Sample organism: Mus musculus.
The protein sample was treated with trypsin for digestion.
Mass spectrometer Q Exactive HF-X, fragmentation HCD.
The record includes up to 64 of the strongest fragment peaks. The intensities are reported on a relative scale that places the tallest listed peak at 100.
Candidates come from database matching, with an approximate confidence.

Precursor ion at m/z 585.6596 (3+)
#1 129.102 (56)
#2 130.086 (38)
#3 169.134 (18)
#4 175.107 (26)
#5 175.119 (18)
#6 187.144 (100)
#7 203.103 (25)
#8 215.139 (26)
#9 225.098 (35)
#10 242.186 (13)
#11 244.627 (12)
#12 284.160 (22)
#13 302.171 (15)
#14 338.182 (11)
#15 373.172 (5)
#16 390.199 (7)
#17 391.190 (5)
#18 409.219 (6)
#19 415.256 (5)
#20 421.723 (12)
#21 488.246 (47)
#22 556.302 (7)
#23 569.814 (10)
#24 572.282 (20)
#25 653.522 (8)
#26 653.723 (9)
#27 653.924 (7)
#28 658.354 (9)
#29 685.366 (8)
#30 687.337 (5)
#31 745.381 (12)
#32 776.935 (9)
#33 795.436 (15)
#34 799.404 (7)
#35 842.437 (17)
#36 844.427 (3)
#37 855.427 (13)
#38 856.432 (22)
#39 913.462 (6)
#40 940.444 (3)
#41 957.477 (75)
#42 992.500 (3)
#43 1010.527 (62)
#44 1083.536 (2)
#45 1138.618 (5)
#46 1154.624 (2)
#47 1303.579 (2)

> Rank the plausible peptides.
TTSTLLKPAPSGLPSER (confidence 99%)

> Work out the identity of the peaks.
m/z 175.107: a2
m/z 175.119: y1
m/z 203.103: b2
m/z 244.627: y4(2+)
m/z 284.160: int. STL-18
m/z 302.171: int. STL
m/z 373.172: b4-18
m/z 391.190: y3
m/z 415.256: int. STLL
m/z 421.723: y8(2+)
m/z 488.246: y4
m/z 569.814: y11(2+)
m/z 658.354: y6
m/z 745.381: y7
m/z 776.935: y15(2+)
m/z 842.437: y8
m/z 913.462: y9
m/z 1010.527: y10
m/z 1138.618: y11
Likely co-fragmented peptide: TITGNIYYAR, charge 2, m/z 586.31; its peaks: b2 215.139, y3 409.219, y4 572.282, y5 685.366, y6 799.404, y7 856.432, y8 957.477